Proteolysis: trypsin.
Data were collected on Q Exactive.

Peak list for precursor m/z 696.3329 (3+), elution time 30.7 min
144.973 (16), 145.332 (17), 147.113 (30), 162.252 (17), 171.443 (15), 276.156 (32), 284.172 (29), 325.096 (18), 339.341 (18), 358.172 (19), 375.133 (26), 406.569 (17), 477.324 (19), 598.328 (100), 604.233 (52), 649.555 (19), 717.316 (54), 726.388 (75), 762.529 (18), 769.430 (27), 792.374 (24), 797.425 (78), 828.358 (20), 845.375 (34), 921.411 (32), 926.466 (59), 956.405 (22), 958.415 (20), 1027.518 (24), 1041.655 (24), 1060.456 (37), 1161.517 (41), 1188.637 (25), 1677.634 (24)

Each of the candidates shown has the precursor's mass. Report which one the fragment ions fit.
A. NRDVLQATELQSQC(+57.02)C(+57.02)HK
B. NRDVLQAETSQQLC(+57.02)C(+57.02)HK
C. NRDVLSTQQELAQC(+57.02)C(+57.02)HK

The answer is B. Matched ions (b and y): 8 for A, 12 for B and 4 for C.

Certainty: 0.99
Ions assigned: y1 at 147.113, y2 at 284.172, b5 at 598.328, y4 at 604.233, y5 at 717.316, b6 at 726.388, a7 at 769.430, b7 at 797.425, y6 at 845.375, b8 at 926.466, y7-NH3 at 956.405, b9 at 1027.518, y8 at 1060.456, y9 at 1161.517